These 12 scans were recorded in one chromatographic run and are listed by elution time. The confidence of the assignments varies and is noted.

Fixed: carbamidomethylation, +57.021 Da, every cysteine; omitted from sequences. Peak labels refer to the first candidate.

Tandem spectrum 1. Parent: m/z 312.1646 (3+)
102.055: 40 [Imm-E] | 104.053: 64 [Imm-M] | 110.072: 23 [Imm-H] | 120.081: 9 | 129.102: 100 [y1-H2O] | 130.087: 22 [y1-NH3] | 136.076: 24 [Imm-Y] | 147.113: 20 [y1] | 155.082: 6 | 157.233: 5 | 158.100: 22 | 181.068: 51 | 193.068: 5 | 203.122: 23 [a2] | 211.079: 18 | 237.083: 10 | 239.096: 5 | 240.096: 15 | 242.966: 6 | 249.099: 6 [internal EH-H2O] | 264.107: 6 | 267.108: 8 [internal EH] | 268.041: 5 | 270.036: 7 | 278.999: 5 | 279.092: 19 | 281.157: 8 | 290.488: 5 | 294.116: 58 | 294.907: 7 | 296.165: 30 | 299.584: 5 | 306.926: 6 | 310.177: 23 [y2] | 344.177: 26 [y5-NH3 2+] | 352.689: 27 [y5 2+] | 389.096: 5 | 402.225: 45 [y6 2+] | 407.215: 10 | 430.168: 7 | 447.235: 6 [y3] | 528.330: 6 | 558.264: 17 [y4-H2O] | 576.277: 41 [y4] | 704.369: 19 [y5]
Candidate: MVKEHYK
Probability correct: 99%
Explained intensity: 61%

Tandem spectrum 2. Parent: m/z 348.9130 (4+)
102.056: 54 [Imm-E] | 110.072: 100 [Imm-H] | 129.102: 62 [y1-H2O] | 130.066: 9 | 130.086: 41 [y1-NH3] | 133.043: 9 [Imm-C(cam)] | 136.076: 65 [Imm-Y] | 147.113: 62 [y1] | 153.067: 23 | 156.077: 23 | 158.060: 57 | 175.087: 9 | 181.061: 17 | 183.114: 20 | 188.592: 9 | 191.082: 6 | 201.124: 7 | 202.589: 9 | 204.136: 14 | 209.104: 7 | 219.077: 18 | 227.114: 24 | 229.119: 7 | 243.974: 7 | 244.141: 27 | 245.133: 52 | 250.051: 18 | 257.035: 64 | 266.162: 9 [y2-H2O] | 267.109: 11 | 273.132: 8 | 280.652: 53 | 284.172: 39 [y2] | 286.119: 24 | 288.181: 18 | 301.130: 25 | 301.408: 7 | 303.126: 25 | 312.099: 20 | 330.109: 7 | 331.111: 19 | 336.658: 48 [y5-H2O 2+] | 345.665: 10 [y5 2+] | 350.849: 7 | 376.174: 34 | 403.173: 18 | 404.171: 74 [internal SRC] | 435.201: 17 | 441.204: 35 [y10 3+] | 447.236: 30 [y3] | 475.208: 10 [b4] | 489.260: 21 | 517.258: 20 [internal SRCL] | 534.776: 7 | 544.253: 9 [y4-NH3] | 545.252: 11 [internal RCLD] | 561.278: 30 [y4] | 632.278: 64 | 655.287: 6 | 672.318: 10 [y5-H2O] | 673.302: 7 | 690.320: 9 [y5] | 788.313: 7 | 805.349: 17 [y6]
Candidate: ASRCLDENYHK
Probability correct: 99%
Explained intensity: 47%

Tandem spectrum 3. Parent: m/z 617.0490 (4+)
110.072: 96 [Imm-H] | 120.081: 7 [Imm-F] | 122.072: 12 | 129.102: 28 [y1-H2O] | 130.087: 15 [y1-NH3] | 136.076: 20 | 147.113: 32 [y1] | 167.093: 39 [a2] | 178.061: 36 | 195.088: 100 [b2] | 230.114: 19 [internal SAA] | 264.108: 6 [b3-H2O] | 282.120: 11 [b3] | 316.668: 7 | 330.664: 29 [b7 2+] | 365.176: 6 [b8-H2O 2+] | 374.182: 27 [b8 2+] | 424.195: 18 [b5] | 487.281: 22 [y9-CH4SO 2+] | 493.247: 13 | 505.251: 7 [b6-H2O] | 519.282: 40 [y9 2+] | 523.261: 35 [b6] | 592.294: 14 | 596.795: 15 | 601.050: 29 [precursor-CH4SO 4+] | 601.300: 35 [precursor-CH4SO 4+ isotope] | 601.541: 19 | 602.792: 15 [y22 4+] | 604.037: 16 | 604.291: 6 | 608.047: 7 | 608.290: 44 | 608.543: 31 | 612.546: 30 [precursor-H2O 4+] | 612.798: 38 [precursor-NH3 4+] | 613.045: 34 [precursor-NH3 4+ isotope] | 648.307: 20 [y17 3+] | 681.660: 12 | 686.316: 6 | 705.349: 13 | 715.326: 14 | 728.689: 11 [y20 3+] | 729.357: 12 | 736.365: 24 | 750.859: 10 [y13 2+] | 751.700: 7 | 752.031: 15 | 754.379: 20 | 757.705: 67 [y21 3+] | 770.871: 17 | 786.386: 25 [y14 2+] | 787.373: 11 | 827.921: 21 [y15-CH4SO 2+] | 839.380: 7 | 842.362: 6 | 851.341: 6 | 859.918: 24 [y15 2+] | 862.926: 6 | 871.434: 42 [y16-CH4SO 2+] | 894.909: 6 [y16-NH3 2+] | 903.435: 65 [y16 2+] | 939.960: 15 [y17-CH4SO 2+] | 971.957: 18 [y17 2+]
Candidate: GHSAAVHSFAFSNDSRRM[Oxidation]ASVSK
Probability correct: 90%
Explained intensity: 72%

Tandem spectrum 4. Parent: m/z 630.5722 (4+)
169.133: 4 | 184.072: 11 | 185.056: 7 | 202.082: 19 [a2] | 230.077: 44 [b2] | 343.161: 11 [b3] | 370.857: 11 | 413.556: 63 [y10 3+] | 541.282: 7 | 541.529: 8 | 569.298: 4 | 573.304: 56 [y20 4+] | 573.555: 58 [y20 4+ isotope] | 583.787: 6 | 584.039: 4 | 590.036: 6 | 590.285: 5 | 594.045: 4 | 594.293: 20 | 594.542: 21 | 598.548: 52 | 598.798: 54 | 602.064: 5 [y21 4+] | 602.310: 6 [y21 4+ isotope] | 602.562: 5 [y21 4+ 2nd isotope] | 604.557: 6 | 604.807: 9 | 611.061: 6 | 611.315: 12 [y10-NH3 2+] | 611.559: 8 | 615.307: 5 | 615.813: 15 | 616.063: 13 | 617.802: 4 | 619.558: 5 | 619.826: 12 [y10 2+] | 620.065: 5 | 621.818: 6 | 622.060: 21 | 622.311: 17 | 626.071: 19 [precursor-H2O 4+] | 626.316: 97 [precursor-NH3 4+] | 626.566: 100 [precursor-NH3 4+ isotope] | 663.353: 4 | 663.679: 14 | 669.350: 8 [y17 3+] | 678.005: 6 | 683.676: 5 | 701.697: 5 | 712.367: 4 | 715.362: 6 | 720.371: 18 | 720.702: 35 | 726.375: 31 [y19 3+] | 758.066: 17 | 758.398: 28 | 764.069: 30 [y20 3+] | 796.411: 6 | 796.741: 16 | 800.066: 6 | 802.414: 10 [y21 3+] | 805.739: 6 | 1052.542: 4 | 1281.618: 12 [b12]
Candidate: NDLGNPRGTLQDGTRRFTCRGK
Probability correct: 60%

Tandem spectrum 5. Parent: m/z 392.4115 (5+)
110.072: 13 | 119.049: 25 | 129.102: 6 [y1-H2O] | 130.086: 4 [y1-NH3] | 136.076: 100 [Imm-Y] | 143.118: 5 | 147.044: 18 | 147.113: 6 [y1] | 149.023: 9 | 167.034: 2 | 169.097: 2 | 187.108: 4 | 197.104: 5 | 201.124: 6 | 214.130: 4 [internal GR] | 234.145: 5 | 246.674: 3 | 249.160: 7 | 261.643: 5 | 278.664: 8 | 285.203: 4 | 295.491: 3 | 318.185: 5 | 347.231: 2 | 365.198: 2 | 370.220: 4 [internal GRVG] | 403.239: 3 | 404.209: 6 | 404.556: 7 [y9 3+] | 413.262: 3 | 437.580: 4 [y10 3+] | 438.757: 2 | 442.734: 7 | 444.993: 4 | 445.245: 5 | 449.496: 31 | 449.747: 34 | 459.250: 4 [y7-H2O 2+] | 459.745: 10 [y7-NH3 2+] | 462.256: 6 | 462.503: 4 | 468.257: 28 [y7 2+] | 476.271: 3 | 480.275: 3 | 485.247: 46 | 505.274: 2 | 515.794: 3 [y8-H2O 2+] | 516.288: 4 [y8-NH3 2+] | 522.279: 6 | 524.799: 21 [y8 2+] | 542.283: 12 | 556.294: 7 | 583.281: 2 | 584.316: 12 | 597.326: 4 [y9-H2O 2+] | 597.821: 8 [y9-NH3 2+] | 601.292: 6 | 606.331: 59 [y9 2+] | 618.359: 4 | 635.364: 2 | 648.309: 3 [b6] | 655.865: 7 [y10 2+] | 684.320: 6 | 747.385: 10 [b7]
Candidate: YGRVGDVYIPRDRYTK
Probability correct: 90%
Explained intensity: 46%

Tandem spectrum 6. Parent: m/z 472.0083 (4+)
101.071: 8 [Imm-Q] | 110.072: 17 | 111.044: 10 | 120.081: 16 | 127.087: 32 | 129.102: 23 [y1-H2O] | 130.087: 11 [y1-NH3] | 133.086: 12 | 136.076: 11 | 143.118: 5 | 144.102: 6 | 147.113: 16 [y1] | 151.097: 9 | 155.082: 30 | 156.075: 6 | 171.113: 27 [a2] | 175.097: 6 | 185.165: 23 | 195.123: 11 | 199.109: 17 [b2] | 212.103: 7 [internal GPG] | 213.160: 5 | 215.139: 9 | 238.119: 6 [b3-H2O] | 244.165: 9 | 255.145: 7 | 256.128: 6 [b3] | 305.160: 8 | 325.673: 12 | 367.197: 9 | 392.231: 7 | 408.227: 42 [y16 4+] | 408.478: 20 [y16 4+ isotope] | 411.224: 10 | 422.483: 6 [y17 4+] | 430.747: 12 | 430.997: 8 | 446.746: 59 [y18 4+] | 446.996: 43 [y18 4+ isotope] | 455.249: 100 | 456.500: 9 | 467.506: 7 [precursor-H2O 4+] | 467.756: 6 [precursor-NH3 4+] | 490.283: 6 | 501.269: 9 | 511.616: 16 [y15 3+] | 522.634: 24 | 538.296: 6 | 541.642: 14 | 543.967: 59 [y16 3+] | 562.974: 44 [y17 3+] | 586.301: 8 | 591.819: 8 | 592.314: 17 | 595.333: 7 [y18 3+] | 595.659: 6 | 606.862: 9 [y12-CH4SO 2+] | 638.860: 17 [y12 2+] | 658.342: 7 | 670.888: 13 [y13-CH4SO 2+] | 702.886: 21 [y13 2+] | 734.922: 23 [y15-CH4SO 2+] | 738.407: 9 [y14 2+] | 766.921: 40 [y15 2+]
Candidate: TPGPGAQSALRALARSGM[Oxidation]K
Probability correct: 90%
Explained intensity: 53%

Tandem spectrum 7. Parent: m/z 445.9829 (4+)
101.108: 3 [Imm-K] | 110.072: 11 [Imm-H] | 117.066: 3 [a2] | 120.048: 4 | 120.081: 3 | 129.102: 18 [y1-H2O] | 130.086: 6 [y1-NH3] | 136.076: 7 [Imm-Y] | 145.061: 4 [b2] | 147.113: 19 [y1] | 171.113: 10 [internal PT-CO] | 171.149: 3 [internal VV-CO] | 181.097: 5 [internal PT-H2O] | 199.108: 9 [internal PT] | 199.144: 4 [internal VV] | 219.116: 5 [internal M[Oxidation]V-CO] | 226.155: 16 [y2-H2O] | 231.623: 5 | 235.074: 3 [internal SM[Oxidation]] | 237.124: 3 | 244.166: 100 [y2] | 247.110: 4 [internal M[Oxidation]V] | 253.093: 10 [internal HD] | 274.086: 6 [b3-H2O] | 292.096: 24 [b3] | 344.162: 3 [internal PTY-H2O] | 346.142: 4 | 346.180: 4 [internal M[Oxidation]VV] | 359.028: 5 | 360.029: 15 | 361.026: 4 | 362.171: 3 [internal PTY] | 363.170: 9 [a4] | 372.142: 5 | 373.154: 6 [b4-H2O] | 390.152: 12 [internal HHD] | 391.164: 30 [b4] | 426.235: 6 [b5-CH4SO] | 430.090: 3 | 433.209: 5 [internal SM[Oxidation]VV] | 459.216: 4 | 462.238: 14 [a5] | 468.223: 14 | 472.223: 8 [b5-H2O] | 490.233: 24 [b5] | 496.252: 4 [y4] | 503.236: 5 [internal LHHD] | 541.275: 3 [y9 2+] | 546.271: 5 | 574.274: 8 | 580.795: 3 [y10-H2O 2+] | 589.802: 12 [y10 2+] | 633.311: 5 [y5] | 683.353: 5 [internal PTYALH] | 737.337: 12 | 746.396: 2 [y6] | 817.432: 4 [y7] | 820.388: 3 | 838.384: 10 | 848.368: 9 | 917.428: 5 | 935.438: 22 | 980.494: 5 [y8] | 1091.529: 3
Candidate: GSM[Oxidation]VVIPTYALHHDPK
Probability correct: 99%
Explained intensity: 75%

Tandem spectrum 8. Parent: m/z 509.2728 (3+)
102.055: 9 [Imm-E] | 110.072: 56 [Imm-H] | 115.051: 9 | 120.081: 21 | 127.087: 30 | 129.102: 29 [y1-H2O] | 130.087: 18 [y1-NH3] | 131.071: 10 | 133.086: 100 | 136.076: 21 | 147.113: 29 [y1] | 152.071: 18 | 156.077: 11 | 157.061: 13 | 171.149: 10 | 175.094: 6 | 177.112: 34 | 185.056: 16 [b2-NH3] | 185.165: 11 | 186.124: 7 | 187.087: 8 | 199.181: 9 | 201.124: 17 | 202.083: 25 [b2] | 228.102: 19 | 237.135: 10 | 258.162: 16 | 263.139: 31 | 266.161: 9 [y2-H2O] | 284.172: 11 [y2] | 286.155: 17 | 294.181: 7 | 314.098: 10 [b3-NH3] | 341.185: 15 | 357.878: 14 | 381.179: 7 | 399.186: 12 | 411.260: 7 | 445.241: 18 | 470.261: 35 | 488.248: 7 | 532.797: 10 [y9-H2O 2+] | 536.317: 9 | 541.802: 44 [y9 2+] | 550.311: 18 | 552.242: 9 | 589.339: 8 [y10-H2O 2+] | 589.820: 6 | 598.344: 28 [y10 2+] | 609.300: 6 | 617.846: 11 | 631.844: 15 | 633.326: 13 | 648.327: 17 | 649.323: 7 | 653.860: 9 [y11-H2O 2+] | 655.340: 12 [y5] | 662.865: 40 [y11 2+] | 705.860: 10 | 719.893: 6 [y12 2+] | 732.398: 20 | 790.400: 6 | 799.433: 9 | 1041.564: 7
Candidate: SNELTRAVEELHK
Probability correct: 99%
Explained intensity: 34%

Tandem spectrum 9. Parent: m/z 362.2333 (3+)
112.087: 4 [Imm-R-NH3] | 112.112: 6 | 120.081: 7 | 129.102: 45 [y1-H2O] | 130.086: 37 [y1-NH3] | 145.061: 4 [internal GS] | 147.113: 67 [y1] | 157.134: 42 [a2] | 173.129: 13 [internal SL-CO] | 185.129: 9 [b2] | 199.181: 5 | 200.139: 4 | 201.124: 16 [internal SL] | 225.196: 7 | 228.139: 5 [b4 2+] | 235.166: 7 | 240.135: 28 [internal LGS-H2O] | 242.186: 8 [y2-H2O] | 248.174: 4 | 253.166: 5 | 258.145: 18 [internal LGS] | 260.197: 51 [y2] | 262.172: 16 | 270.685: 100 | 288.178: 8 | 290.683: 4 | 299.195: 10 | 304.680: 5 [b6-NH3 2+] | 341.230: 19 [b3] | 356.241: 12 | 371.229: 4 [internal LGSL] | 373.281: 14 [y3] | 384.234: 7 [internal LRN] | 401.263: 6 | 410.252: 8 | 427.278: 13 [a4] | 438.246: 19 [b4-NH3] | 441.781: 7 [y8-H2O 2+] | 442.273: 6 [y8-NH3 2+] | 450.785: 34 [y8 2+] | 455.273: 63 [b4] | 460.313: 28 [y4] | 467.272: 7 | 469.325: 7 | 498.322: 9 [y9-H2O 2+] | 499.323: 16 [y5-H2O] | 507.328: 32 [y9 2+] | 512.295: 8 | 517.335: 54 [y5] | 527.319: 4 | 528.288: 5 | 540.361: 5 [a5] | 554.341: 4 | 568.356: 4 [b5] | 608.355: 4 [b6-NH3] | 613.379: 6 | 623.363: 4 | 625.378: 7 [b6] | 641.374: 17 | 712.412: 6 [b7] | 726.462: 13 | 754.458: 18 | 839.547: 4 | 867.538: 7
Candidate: ALRNLGSLLK
Probability correct: 99%
Explained intensity: 69%

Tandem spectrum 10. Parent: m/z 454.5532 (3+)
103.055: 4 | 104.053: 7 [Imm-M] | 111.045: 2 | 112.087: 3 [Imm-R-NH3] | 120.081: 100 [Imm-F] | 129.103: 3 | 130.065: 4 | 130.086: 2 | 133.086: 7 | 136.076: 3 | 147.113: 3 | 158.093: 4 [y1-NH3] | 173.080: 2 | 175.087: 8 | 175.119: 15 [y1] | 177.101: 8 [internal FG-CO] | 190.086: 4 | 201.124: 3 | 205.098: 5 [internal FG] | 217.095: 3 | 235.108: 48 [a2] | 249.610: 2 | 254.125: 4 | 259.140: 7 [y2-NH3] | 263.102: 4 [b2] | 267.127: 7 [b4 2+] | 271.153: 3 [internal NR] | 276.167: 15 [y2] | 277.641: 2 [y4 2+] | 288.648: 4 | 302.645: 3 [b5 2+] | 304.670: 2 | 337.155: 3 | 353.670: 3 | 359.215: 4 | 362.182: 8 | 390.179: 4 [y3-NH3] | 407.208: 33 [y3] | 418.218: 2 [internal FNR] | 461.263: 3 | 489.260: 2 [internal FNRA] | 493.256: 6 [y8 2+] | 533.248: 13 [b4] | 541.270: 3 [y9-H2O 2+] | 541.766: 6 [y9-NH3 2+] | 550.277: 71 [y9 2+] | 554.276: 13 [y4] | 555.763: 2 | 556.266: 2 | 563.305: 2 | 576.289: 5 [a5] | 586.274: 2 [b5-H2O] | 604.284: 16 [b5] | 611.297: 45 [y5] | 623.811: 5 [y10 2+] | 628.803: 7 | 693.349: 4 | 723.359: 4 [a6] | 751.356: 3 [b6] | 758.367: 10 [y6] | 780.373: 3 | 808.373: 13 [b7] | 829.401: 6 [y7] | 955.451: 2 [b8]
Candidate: DFNRAFGFMTR
Probability correct: 99%
Explained intensity: 83%

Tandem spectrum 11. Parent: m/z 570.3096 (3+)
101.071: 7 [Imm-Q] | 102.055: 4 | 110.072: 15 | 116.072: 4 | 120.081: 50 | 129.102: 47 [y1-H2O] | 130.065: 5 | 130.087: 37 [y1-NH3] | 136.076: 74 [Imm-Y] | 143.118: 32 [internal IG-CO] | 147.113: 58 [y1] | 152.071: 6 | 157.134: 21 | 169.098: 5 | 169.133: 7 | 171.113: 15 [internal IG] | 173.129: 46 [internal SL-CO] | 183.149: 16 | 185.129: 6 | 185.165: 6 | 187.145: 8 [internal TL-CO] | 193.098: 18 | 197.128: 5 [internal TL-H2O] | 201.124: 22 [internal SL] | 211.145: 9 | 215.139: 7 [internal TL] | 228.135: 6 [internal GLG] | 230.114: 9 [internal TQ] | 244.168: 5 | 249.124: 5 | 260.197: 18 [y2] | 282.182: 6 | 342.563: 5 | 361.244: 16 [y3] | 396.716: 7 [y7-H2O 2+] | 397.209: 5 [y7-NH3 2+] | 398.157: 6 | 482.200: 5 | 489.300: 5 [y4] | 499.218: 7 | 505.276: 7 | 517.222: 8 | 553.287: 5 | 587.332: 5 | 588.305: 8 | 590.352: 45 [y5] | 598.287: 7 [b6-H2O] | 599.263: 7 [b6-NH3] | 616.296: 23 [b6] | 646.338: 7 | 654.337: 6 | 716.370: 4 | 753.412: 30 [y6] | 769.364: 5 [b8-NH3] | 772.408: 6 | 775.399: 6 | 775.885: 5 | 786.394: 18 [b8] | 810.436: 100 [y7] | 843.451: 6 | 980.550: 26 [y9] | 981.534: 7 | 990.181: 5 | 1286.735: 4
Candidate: VN[Deamidated]NSSLIGLGYTQTLK
Probability correct: 70%
Also possible: VNN[Deamidated]SSLIGLGYTQTLK, probability 30%
The peaks do not settle the modification site.

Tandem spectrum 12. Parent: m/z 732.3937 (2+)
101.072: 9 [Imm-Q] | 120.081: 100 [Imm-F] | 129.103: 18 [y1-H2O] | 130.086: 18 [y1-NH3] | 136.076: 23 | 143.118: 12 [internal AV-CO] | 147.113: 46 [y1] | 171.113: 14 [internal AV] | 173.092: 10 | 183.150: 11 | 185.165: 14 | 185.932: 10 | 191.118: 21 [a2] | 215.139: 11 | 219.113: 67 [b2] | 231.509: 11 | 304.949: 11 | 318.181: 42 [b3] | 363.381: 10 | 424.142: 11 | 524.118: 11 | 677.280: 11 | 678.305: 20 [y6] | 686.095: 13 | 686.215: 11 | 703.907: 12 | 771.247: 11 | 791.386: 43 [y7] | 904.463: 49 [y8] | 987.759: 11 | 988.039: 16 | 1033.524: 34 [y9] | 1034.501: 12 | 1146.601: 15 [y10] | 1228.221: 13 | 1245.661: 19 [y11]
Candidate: FAVLEILNN[Deamidated]SSQK
Probability correct: 35%
Also possible: FAVLEILN[Deamidated]NSSQK, probability 35%; FAVLEILNNSSQ[Deamidated]K, probability 30%
The peaks do not settle the modification site.

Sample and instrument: Sample from Homo sapiens. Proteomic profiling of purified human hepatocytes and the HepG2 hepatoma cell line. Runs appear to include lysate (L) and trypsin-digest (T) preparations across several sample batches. Sample conditions: method: Q Exactive, LC-MS/MS. Protein digestion was performed with trypsin. Fragmentation = HCD.